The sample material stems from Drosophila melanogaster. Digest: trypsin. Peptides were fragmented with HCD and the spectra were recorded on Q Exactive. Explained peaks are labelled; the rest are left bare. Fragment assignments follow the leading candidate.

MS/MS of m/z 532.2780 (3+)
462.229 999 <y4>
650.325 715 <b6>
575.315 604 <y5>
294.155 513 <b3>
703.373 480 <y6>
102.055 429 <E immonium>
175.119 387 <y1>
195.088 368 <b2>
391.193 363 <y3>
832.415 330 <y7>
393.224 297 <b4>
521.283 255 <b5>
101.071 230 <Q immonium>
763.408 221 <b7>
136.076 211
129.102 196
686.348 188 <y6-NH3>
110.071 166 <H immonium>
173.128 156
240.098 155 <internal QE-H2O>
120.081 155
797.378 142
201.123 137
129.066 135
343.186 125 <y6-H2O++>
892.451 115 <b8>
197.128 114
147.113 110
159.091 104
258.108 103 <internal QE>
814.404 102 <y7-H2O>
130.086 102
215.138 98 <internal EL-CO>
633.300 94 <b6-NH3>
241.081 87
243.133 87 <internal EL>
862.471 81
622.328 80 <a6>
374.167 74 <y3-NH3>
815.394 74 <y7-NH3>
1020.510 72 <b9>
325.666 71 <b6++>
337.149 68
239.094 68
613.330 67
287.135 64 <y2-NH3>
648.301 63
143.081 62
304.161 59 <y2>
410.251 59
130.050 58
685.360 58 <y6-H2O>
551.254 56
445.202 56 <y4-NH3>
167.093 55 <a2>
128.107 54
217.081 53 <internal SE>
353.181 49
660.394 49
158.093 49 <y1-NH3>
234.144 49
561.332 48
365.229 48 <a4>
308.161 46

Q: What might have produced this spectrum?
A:
1) GHVVQELEQLASER - 99%

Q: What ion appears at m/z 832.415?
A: Peak at m/z 832.415, assigned y7: the last 7 residues (EQLASER), charge 1+.

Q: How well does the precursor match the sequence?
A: Referenced to the computed m/z of 532.2776, the error is +0.7 ppm.